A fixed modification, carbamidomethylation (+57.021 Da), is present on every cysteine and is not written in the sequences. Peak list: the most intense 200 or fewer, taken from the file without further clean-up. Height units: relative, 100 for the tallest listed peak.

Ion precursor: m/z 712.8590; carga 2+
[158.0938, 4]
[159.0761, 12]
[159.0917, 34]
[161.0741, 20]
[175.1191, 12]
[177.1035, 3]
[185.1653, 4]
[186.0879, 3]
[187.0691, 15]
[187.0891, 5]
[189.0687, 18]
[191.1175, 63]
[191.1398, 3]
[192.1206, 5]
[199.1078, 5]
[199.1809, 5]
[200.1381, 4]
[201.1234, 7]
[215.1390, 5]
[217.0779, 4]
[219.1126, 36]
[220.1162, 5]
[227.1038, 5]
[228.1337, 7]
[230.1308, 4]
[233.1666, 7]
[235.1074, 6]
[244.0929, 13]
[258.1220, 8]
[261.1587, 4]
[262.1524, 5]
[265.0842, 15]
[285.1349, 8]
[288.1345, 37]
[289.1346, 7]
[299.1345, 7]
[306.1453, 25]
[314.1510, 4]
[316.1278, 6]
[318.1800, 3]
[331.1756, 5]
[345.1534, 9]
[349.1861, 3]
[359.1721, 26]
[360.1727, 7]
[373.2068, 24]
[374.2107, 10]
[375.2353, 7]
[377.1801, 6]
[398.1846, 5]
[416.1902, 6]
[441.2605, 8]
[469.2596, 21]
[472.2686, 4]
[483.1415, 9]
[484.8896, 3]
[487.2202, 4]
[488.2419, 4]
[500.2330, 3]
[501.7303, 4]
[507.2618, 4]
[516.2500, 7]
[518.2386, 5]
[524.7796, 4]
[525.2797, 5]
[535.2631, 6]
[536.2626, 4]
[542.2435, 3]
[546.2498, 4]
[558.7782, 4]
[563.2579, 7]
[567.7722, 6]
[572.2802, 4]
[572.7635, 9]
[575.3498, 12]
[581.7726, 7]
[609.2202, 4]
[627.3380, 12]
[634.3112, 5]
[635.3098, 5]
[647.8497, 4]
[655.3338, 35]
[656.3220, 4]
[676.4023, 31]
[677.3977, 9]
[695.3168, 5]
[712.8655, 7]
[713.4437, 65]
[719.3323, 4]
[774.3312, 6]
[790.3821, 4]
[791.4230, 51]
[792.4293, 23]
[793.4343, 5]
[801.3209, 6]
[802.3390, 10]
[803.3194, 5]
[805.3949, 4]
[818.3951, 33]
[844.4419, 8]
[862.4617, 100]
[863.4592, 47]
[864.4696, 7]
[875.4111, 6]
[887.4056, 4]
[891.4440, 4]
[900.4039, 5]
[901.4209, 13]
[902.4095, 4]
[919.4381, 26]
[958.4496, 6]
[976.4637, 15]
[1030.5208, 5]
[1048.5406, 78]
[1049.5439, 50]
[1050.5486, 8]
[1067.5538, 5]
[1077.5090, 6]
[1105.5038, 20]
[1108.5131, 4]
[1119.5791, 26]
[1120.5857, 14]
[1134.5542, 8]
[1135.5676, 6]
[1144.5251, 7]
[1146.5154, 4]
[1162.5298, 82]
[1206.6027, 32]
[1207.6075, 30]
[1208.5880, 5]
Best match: AFSAWADTSILSR, probability 0.99
Modifications: none | Explained intensity: 54% | Protein match: Methylmalonate-semialdehyde/malonate-semialdehyde dehydrogenase [acylating], mitochondrial (Aldh6a1, A0A8C2N1P2) | Taxon: Cricetulus griseus | Neutral mass: 1423.703 Da
Interpreted peaks: 158.0938 [y1-NH3], 159.0761 [int SA], 159.0917 [W immonium], 175.1191 [y1], 187.0691 [int AD], 191.1175 [a2], 192.1206 [a2 isotope], 201.1234 [int SI], 219.1126 [b2], 220.1162 [b2 isotope], 230.1308 [int AW-CO], 235.1074 [int FS], 258.1220 [int AW], 262.1524 [y2], 288.1345 [b3-H2O], 289.1346 [b3-H2O isotope], 306.1453 [b3], 345.1534 [int SAW], 349.1861 [a4], 359.1721 [b4-H2O], 360.1727 [b4-H2O isotope], 375.2353 [y3], 377.1801 [b4], 416.1902 [int SAWA], 524.7796 [y9^2+], 525.2797 [y9^2+ isotope], 535.2631 [a5], 536.2626 [a5 isotope], 563.2579 [b5], 575.3498 [y5], 676.4023 [y6], 712.8655 [p^2+], 791.4230 [y7], 792.4293 [y7 isotope], 793.4343 [y7 2nd isotope], 844.4419 [y8-H2O], 862.4617 [y8], 863.4592 [y8 isotope], 864.4696 [y8 2nd isotope], 1030.5208 [y9-H2O], 1048.5406 [y9], 1049.5439 [y9 isotope], 1050.5486 [y9 2nd isotope], 1119.5791 [y10], 1120.5857 [y10 isotope], 1206.6027 [y11], 1207.6075 [y11 isotope]

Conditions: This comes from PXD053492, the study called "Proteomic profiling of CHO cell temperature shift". Sample organism: Cricetulus griseus. Sample details: strain: CHO-K1 (monoclonal antibody producing); material: cells; medium: SFM-II; treatment: 37 °C (no shift). The sample was digested using trypsin. For these measurements the instrument was Orbitrap Eclipse and fragmentation was done by HCD.